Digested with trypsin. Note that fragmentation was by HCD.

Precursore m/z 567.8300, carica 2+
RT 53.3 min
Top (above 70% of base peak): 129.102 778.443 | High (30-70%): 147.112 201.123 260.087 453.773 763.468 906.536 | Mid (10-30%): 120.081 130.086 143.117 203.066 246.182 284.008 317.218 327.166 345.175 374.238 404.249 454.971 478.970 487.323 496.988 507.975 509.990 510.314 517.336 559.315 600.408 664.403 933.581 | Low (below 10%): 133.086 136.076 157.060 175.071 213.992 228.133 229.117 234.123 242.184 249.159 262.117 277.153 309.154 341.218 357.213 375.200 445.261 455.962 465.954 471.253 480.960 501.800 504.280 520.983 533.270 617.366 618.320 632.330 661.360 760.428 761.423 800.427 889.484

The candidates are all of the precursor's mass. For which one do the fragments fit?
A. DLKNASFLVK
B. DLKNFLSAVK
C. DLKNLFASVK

Chosen: B (DLKNFLSAVK).

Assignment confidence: high
Annotation:
129.10  y1-H2O+
778.44  y7+
453.77  y8++
201.12  a2+
147.11  y1+
906.54  y8+
664.40  y6+
510.31  y9++
404.25  y4+
130.09  y1-NH3+
246.18  y2+
517.34  y5+
120.08  Imm-F
317.22  y3+
559.32  p-NH3++
761.42  y7-NH3+
889.48  b8+
760.43  y7-H2O+
445.26  y8-NH3++
375.20  internal NFL
357.21  b3+
800.43  b7-H2O+
234.12  internal NF-CO
242.18  internal LK
501.80  y9-NH3++
618.32  b5+
471.25  b4+
229.12  b2+
262.12  internal NF